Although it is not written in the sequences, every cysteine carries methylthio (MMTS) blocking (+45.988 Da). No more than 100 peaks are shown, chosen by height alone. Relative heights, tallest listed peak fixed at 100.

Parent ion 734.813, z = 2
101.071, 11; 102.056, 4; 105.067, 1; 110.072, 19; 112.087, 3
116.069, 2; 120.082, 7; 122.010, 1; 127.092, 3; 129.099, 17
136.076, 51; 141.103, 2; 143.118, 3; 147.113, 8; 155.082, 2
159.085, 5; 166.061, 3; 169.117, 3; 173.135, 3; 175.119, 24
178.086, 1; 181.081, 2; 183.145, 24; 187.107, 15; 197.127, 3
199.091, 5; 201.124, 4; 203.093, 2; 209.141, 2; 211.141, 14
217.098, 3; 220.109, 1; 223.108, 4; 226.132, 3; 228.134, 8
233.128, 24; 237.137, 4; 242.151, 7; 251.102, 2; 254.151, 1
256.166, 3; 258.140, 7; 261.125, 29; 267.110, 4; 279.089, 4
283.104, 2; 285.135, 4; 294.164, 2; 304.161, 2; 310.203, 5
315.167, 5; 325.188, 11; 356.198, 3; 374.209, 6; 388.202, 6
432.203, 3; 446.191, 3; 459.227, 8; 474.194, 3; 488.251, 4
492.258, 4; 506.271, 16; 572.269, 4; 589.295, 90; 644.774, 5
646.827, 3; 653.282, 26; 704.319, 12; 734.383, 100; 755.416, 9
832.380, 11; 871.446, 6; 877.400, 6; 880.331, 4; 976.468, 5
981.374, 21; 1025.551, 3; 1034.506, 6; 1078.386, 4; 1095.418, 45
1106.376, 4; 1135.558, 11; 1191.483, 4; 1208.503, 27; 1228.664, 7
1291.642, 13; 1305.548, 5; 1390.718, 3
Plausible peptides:
  YPLNCQDPTSER, 99%
Intensity explained: 50% | Cleavages seen: 9 of 11 | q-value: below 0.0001
Explained peaks: [(589.295, "y_5"), (136.076, "imm. Y"), (1095.418, "y_9"), (261.125, "b_2"), (1208.503, "y_10"), (653.282, "y_11++"), (233.128, "a_2"), (175.119, "y_1"), (981.374, "y_8"), (704.319, "y_6"), (325.188, "internal PLN"), (101.071, "imm. Q"), (832.380, "y_7"), (228.134, "internal LN"), (374.209, "b_3"), (1305.548, "y_11"), (644.774, "y_11-NH3++"), (488.251, "b_4"), (572.269, "y_5-NH3"), (880.331, "b_7"), (1078.386, "y_9-NH3"), (102.056, "imm. E"), (1191.483, "y_10-NH3"), (356.198, "b_3-H2O"), (112.087, "imm. R-NH3"), (304.161, "y_2")]

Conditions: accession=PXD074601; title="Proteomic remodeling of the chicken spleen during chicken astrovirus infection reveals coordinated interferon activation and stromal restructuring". Sampled organism(s): Gallus gallus. Conditions of this sample: strain: specific-pathogen-free White Leghorn; material: spleen; time: 4 days post-infection. enzyme=trypsin. Note that the instrument was Q Exactive.